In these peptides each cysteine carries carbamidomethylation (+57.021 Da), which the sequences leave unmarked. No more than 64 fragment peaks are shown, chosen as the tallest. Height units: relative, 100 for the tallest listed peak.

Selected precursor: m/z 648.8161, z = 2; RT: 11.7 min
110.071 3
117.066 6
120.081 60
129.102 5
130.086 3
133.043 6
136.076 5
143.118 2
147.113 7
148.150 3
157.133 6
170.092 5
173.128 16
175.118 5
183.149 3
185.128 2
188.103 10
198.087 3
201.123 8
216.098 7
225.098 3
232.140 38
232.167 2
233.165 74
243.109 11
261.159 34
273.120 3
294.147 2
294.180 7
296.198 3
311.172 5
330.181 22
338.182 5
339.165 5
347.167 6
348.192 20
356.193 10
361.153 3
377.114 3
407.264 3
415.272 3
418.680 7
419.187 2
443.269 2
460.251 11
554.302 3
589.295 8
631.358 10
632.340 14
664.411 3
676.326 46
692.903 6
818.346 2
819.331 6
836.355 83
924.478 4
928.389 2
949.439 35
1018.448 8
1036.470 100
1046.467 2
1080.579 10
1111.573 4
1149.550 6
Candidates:
  FLSLCSELDGR (prob. 99%)
PTMs: only the fixed ones | Monoisotopic mass: 1295.6180 Da | Cleavages seen: 10 of 10 | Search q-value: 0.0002 | Neutral mass: 1295.618 Da
Ions assigned: y9 1036.47; y7 836.36; a2 233.17; F immonium 120.08; y6 676.33; y2 232.14; y8 949.44; b2 261.16; b3-H2O 330.18; b3 348.19; LS-CO internal 173.13; y4 460.25; y5 589.30; LS internal 201.12; y7^2 418.68; y3 347.17; C(cam) immonium 133.04; y10 1149.55; y7-NH3 819.33; y1 175.12; CSE internal 377.11; SLC internal 361.15; b4-H2O 443.27; y7-H2O 818.35

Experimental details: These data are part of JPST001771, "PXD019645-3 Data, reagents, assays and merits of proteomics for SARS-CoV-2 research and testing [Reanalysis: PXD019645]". Recorded for this sample: material: cells. Proteolytic enzyme: trypsin. Run on Orbitrap Fusion Lumos.